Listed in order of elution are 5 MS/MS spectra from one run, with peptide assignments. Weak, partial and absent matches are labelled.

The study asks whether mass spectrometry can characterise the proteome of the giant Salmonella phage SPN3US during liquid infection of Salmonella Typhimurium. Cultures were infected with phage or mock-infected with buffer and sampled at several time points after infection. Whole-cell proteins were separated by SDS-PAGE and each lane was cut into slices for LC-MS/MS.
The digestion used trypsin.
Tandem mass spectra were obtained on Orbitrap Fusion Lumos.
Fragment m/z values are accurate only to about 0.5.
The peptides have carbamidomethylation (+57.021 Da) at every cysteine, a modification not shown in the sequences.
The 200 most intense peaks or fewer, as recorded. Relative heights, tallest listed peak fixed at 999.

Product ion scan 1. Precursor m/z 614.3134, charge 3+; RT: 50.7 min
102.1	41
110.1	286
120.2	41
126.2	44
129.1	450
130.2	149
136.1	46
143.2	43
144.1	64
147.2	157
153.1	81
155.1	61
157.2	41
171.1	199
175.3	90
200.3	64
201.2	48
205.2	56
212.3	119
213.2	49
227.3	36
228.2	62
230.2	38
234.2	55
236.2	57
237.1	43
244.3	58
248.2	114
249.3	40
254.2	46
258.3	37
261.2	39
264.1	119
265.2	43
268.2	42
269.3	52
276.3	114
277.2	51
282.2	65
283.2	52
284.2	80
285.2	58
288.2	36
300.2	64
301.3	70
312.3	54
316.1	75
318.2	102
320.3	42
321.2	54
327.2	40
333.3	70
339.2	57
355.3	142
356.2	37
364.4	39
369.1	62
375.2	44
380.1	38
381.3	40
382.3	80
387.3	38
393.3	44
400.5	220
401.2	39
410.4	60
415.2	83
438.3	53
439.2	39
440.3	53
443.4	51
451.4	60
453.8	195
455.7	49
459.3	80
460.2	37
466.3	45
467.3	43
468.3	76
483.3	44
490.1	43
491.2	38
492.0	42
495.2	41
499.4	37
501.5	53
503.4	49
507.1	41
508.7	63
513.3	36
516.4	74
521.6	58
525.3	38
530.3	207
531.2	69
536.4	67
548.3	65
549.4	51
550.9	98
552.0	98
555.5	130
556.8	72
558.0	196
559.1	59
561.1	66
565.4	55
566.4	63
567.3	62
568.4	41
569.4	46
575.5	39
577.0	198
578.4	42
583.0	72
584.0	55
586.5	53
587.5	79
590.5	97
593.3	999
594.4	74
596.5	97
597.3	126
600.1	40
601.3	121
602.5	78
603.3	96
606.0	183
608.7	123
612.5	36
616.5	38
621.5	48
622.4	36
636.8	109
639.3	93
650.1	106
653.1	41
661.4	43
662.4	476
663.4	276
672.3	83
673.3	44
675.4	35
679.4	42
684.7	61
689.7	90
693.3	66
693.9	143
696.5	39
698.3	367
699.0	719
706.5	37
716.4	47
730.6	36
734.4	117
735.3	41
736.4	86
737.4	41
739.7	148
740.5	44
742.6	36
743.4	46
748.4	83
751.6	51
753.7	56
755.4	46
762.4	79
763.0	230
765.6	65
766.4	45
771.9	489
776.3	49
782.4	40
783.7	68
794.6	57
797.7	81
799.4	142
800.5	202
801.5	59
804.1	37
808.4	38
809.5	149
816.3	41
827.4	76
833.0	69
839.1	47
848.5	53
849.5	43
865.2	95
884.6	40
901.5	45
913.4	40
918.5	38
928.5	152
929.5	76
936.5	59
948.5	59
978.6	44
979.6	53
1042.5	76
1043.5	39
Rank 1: LGM(ox)KPGEAIEHPW(diox)VTK 85%; alternatively other 15%
Precursor mass error: -0.3 ppm
Cleavages seen: 11 of 15
Observed mass: 1839.918 Da
Residues the ladder does not order: L1-G2, G6-A8, W13-V14
Peak assignments:
Imm-H: 110.1
y1-18: 129.1
y1: 147.2
b2-18: 153.1
b2: 171.1
y2: 248.2
b3: 318.2
y4: 565.4
b11^2: 590.5
y11^2: 650.1
y5: 662.4
y12^2: 698.3
b14^2: 797.7
y6: 799.4
b8: 800.5
b8 13C: 801.5
y7: 928.5
y7 13C: 929.5

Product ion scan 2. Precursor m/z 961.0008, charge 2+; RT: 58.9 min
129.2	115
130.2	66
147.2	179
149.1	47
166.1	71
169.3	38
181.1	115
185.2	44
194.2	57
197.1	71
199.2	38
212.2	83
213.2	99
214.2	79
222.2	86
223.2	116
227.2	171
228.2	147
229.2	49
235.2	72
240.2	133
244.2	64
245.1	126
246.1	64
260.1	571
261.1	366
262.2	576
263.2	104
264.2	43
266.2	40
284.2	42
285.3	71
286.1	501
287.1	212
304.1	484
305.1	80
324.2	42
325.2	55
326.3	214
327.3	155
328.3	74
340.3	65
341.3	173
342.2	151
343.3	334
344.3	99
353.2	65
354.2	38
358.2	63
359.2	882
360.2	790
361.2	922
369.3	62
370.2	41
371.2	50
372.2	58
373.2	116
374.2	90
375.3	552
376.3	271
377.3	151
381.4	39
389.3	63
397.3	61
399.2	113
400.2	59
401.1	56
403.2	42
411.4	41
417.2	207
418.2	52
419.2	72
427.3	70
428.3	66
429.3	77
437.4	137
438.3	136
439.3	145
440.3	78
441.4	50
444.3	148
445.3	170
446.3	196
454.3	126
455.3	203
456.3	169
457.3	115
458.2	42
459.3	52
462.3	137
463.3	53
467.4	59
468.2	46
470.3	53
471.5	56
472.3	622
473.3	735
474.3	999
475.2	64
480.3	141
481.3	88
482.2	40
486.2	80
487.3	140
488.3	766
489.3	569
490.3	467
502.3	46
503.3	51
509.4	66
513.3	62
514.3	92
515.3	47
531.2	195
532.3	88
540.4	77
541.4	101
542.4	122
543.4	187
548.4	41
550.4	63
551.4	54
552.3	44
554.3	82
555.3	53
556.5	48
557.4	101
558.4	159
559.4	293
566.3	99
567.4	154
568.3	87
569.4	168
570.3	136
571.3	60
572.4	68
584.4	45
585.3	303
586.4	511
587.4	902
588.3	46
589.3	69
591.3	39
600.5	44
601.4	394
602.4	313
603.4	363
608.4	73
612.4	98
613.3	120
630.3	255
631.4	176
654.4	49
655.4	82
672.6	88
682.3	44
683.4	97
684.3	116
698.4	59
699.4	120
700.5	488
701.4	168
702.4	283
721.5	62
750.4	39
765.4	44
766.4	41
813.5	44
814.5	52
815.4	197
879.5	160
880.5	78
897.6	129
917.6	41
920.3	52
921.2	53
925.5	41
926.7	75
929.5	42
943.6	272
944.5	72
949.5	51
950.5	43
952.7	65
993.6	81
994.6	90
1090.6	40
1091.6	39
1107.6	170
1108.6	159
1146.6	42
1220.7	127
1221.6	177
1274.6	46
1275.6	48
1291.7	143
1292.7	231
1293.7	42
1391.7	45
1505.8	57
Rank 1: (ac)-NM(ox)INVALNNGTLQHPVK 55%; alternatively other 45%
Observed mass: 1919.987 Da
Peak assignments:
a1 or y1-18: 129.2
y1: 147.2
b2-18: 286.1
b2: 304.1
y3-18: 325.2
y3-17: 326.3
y3: 343.3
a3: 389.3
b3-18: 399.2
b3: 417.2
b3 13C: 418.2
y4-18: 462.3
y4: 480.3
a4: 503.3
b4-18: 513.3
b4-17: 514.3
b4: 531.2
b4 13C: 532.3
y10^2: 554.3
y5: 608.4
b5-18: 612.4
b5-17: 613.3
b5: 630.3
b6-18: 683.4
b6-17: 684.3
y6: 721.5
b7: 814.5
y8: 879.5
y8 13C: 880.5
y9: 993.6
y10-17: 1090.6
y10: 1107.6
y11: 1220.7
y12: 1291.7

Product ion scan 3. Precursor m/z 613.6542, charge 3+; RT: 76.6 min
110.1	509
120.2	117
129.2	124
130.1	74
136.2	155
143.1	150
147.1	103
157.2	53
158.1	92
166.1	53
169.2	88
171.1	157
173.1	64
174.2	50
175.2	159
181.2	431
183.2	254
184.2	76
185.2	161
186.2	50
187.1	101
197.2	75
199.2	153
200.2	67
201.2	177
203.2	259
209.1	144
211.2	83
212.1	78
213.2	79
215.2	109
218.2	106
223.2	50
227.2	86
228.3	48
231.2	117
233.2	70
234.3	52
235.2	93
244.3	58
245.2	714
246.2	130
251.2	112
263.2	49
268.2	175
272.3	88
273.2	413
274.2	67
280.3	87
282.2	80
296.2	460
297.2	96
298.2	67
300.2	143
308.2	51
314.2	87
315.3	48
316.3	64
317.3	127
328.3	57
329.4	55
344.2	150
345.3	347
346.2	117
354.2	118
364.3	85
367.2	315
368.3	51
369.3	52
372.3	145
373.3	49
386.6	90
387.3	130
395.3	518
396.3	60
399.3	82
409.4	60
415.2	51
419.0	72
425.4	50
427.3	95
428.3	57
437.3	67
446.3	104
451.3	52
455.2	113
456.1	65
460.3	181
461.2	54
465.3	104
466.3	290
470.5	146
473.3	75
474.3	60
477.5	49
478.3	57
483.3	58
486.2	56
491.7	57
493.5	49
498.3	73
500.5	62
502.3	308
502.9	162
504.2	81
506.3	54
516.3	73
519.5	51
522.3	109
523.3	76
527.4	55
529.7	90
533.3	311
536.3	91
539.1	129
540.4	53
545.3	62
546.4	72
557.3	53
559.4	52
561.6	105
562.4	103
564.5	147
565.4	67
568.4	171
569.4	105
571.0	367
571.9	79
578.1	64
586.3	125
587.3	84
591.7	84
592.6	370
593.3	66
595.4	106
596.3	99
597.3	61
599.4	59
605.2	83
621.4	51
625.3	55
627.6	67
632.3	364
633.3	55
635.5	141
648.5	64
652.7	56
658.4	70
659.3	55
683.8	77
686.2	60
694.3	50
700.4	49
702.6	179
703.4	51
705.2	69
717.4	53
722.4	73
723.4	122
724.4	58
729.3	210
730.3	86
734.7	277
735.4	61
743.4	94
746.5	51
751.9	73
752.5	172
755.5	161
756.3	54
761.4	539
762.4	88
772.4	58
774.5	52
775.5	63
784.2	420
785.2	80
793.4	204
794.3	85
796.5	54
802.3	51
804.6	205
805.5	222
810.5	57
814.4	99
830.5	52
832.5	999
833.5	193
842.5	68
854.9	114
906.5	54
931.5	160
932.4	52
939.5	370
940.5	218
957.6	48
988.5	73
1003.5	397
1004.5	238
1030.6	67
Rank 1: (ac)-MVVTLIHPIAM(ox)DDGLR 90%
Precursor mass error: -1.2 ppm
Cleavages seen: 12 of 15
Observed mass: 1837.941 Da
Residues the ladder does not order: M1-V2, M11-D12, G14-L15
Peak assignments:
Imm-H: 110.1
y1: 175.2
a2: 245.2
b2: 273.2
a3: 344.2
y3: 345.3
b3-18: 354.2
b3: 372.3
b3 13C: 373.3
b4-18: 455.2
y4: 460.3
y4 13C: 461.2
b4: 473.3
y9^2: 502.3
b5-18: 568.4
y10^2: 571.0
b5: 586.3
y6: 722.4
y13^2: 734.7
y14^2: 784.2
y7: 793.4
y7 13C: 794.3
y8: 906.5
y9: 1003.5
y9 13C: 1004.5

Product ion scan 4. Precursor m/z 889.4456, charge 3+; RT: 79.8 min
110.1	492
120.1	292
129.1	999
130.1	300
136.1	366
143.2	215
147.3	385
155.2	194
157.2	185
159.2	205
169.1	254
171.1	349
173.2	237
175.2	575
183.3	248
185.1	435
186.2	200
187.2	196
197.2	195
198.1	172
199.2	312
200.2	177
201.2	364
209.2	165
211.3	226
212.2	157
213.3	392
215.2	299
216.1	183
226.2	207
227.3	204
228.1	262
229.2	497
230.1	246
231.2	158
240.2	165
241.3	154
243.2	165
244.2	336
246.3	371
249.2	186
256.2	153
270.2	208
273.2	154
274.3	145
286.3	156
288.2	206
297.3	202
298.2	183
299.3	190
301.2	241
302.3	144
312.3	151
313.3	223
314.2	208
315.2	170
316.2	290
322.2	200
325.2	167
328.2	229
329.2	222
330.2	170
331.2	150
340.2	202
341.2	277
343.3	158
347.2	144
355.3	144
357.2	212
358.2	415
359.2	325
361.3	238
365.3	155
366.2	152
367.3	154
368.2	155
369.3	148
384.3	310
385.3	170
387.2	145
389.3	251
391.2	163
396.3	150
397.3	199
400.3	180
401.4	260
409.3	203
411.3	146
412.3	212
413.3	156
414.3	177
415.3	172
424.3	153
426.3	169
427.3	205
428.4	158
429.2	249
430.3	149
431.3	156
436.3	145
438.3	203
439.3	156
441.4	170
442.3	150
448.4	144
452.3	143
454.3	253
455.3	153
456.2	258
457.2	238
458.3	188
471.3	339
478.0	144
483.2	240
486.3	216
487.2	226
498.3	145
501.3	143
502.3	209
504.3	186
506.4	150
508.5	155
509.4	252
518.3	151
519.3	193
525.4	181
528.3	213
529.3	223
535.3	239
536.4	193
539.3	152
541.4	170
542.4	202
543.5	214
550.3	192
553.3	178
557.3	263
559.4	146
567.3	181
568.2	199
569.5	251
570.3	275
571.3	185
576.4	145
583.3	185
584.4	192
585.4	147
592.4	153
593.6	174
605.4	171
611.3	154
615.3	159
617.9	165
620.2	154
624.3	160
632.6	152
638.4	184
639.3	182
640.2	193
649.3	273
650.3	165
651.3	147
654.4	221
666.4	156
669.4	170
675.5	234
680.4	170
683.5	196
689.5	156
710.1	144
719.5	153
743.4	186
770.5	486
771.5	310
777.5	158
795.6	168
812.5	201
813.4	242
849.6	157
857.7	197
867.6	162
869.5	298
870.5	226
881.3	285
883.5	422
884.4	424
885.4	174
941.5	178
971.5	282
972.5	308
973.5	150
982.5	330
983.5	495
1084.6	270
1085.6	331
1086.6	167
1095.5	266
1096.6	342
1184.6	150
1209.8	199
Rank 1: KVAN(deam)DQSIDLVVDANTVAYNSSDVK 60%; alternatively KVANDQ(deam)SIDLVVDANTVAYNSSDVK 15%; alternatively KVANDQSIDLVVDANTVAYNSSDVK with an M+1 precursor 5%; alternatively other 20%
Observed mass: 2665.315 Da
Peak assignments (best match):
y1-18: 129.1
Imm-Y: 136.1
y1: 147.3
y2: 246.3
b3: 299.3
y3: 361.3
b4-18: 396.3
b4-17: 397.3
b4: 414.3
y4: 448.4
b5: 529.3
y5: 535.3
y6: 649.3
y7: 812.5
y8: 883.5
b9: 972.5
b9 13C: 973.5
y9: 982.5
b10: 1085.6
b10 13C: 1086.6
b11 or y22^2: 1184.6

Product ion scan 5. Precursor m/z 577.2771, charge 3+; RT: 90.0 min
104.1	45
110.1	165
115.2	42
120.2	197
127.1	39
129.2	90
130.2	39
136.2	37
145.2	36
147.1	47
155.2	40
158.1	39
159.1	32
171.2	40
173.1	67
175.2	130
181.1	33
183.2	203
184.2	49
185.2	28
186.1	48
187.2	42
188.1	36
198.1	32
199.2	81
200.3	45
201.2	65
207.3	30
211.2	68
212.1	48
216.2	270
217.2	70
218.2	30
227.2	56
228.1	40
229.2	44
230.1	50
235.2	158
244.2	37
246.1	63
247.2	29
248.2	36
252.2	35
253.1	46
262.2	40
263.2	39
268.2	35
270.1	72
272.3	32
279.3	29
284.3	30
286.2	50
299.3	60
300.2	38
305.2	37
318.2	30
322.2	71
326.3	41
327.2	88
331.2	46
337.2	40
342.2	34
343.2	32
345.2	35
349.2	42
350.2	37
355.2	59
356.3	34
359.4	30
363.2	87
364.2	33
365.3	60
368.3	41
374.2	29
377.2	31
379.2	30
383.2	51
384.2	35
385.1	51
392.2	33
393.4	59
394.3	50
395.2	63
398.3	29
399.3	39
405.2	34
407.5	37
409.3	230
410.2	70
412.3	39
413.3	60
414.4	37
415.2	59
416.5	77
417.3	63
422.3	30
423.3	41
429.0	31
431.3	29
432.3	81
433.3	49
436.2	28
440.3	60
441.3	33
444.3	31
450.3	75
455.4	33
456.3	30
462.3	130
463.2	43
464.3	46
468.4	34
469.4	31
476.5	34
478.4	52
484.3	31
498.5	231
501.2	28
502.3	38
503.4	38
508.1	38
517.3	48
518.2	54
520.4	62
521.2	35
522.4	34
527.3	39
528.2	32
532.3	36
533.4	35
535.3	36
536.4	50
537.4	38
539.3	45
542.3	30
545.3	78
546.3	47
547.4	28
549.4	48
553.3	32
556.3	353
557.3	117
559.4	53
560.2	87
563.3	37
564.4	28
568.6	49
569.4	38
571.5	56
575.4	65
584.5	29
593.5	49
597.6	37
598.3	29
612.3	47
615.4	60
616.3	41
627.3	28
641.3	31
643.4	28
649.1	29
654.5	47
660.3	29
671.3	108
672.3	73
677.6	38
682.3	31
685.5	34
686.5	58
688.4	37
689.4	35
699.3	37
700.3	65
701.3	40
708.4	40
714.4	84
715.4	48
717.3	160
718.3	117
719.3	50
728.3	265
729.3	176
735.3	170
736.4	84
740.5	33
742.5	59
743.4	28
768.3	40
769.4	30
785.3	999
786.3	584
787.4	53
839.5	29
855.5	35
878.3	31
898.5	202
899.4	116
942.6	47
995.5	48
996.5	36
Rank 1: TNFSLN(deam)GPLGGDFSFR 90%
Precursor mass error: -0.7 ppm
Cleavages seen: 13 of 15
Observed mass: 1728.809 Da
Residues the ladder does not order: T1-N2, N6-G7
Peak assignments:
Imm-F: 120.2
y1: 175.2
b2: 216.2
y2: 322.2
b3: 363.2
y3: 409.3
y3 13C: 410.2
b4-18: 432.3
b4: 450.3
y9^2: 498.5
y4: 556.3
y4 13C: 557.3
b5: 563.3
y5: 671.3
b7-18: 717.3
y6: 728.3
b7: 735.3
b7 13C: 736.4
y7: 785.3
y7 13C: 786.3
y8: 898.5
y8 13C: 899.4
y9: 995.5
y9 13C: 996.5